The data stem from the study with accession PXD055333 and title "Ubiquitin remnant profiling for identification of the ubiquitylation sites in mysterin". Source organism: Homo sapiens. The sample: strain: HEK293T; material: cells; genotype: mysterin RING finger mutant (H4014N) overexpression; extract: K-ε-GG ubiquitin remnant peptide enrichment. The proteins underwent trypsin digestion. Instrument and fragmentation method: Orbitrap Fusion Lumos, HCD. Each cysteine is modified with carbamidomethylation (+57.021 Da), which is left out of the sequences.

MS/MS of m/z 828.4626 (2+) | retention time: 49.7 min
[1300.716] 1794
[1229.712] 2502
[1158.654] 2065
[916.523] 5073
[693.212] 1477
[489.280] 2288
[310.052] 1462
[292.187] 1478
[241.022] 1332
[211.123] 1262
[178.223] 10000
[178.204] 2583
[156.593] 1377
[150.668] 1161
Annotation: 489.280 (y4), 916.523 (y8), 1158.654 (y9), 1229.712 (y10), 1300.716 (y11)
Match: AIGNAAK(gg)SQIVTNVR 90%
PTMs: a diglycine remnant of ubiquitin on K7
Elemental formula: C69H122N24O23
Calculated monoisotopic mass: 1654.9115 Da
Explained intensity: 38%
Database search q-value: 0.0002
Protein: Heat shock 70 kDa protein 4L (HSPA4L, O95757)
Position in protein: 47-61
Precursor neutral mass: 1654.911 Da